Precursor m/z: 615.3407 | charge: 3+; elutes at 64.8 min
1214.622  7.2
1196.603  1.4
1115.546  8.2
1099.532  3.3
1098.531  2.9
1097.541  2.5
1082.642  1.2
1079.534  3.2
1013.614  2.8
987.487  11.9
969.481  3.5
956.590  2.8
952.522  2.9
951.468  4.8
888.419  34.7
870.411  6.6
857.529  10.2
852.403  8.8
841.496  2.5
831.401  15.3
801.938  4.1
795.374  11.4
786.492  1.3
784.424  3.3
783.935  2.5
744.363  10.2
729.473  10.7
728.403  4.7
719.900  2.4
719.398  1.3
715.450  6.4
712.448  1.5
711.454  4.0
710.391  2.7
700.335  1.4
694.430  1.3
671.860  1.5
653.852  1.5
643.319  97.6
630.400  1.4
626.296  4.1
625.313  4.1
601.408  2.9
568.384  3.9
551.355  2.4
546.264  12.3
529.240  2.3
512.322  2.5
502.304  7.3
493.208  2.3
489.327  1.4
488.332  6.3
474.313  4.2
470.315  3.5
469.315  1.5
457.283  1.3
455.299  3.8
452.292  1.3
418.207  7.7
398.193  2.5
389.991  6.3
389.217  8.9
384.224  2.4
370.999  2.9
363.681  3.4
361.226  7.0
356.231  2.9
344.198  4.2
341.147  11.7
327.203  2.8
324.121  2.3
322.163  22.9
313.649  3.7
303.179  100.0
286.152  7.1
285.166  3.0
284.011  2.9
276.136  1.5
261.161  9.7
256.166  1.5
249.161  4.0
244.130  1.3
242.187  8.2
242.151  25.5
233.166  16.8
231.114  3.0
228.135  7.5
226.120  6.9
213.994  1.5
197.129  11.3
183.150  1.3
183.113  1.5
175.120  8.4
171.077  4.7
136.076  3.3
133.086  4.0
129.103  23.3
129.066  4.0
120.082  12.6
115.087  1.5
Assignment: GALFLKVQVGSTPQDQR (0.99)
PTMs: none | Formula: C81H134N24O25 | Monoisotopic mass: 1842.9952 Da | Precursor mass error: +2.7 ppm | Protein: Sphingomyelin phosphodiesterase 3 (SMPD3, Q9NY59) | Protein positions: 436-452 | Organism: Homo sapiens
Annotated peaks: 303.18 is y2 | 643.32 is y5 | 888.42 is y8 | 242.15 is b3 | 322.16 is y5^2 | 233.17 is internal LF-CO | 831.40 is y7 | 120.08 is imm F | 546.26 is y4 | 987.49 is y9 | 341.15 is internal PQD | 729.47 is b7 | 857.53 is b8 | 744.36 is y6 | 261.16 is internal LF | 389.22 is b4 | 175.12 is y1 | 1115.55 is y10 | 242.19 is internal LK | 418.21 is y3 | 228.14 is internal VQ | 502.30 is b5 | 1214.62 is y11 | 286.15 is y2-NH3 | 361.23 is a4 | 226.12 is internal PQ | 870.41 is y8-H2O | 728.40 is y13^2 | 474.31 is a5 | 625.31 is y5-H2O | 626.30 is y5-NH3 | 801.94 is y14^2 | 129.07 is b2 | 711.45 is b7-H2O | 455.30 is internal KVQV | 313.65 is y5-NH3^2 | 969.48 is y9-H2O | 363.68 is y6-H2O^2 | 1099.53 is y10-NH3 iso1 | 285.17 is y2-H2O | 1098.53 is y10-NH3 | 356.23 is b7-H2O^2 | 956.59 is b9 | 1013.61 is b10 | 327.20 is internal VQV | 1097.54 is y10-H2O | 384.22 is internal VQVG | 529.24 is y4-NH3 | 712.45 is b7-NH3 | 469.32 is internal LKVQ | 671.86 is y12^2 | 630.40 is b6 | 1196.60 is y11-H2O | 719.40 is y13-H2O^2 | 244.13 is internal VGS | 1082.64 is b11-H2O

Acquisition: Source species: Homo sapiens. Digestion was done with trypsin. Fragmentation | HCD.